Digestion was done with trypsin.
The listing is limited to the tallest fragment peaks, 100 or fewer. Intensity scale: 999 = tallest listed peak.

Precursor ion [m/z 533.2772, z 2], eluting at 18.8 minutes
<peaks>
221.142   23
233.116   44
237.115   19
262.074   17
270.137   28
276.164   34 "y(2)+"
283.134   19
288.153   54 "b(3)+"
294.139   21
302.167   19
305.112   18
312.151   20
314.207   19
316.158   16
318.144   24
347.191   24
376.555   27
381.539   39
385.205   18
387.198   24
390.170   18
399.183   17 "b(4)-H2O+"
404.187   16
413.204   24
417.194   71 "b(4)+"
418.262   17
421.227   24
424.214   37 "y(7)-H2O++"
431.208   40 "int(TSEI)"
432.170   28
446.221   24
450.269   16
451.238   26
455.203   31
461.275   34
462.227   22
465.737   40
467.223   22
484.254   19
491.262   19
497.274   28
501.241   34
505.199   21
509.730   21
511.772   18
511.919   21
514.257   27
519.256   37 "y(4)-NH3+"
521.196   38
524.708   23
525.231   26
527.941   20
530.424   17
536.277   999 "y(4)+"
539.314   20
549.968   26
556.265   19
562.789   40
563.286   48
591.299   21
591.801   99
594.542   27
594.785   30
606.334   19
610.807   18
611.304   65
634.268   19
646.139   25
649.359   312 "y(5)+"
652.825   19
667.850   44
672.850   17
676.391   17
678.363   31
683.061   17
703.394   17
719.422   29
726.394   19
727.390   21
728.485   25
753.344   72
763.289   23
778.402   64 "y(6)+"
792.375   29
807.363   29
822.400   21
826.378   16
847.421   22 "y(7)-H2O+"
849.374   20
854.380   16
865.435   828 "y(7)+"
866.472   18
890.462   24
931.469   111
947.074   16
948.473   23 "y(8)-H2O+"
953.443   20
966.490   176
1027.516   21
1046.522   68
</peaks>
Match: VTSEIPYTR (prob. 99%)
Modified residues: none | Elemental formula: C47H76N12O16 | Calculated monoisotopic mass: 1064.5502 Da | Explained intensity: 50% | Observed mass: 1064.540 Da | Residues the ladder does not order: V1-T2, P6-Y7, T8-R9